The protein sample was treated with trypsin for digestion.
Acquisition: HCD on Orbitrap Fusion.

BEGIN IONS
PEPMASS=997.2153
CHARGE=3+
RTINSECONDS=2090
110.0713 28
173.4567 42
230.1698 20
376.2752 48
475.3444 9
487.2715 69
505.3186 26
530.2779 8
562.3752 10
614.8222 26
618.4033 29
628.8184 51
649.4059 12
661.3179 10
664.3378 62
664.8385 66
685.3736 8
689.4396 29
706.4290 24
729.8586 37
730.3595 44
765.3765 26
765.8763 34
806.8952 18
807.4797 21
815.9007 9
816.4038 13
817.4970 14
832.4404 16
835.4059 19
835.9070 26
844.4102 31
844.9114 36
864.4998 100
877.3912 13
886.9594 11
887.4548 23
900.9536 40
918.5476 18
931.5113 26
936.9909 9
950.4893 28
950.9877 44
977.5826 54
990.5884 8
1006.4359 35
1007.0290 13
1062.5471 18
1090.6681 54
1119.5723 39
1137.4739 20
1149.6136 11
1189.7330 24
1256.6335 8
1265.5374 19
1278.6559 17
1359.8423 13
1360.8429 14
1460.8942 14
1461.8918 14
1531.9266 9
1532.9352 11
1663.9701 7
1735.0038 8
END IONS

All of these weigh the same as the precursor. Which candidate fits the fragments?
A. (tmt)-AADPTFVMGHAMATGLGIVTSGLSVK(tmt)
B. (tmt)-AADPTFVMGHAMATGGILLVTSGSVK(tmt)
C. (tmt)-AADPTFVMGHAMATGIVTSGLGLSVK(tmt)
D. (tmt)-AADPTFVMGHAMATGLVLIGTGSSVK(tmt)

Option D. The matched b and y ions number 21 for A, 21 for B, 23 for C and 29 for D.

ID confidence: confident
Explained peaks: {"110.07": "H immonium", "230.17": "tag ion", "376.28": "y1", "475.34": "y2", "487.27": "b3", "562.38": "y3", "628.82": "b10++", "649.41": "y4", "664.34": "b11++", "664.84": "b11++ iso1", "685.37": "b5", "706.43": "y5", "729.86": "b12++", "730.36": "b12++ iso1", "765.38": "b13++", "765.88": "b13++ iso1", "806.90": "b14-H2O++", "807.48": "y6", "815.90": "b14++", "816.40": "b14++ iso1", "832.44": "b6", "835.41": "b15-H2O++", "835.91": "b15-H2O++ iso1", "844.41": "b15++", "844.91": "b15++ iso1", "864.50": "y7", "900.95": "b16++", "931.51": "b7", "950.49": "b17++", "950.99": "b17++ iso1", "977.58": "y8", "1007.03": "b18++", "1062.55": "b8", "1090.67": "y9", "1119.57": "b9", "1189.73": "y10", "1256.63": "b10", "1359.84": "y12", "1360.84": "y12 iso1", "1460.89": "y13", "1461.89": "y13 iso1", "1531.93": "y14", "1532.94": "y14 iso1"}